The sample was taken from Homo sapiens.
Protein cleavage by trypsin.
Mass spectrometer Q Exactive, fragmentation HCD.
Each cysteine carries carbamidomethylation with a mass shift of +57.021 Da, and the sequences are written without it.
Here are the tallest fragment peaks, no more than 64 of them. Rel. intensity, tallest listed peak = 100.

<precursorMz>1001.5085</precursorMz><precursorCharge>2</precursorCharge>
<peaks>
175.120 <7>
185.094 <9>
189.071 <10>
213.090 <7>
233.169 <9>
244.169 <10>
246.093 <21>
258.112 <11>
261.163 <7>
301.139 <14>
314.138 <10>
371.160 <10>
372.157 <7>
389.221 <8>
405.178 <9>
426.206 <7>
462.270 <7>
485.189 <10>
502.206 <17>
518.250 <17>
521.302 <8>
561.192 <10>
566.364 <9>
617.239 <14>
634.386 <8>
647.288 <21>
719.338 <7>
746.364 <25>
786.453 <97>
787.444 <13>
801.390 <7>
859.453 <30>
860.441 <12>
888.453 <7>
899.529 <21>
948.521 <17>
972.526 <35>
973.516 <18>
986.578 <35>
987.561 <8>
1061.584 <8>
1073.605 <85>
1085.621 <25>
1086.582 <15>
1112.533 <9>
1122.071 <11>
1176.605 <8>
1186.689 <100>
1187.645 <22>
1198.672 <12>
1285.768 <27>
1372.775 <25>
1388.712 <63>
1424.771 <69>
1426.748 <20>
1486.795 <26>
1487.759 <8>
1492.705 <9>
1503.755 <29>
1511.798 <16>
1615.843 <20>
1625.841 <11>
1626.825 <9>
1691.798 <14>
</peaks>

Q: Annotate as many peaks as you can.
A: 1424.77 (y12), 972.53 (y8), 859.45 (y7), 1085.62 (y9), 746.36 (y6), 647.29 (y5), 246.09 (b3), 518.25 (y4), 1511.80 (y13), 1198.67 (y10), 1625.84 (y14), 561.19 (b6-NH3), 244.17 (y2), 189.07 (b2), 314.14 (SPE internal), 566.36 (PELLL internal)

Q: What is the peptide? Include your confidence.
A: GMGMNSPELLLLVENCPK (prob. 0.99)

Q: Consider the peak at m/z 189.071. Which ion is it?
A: The m/z 189.071 peak is b2, meaning the first 2 residues (GM), charge 1+.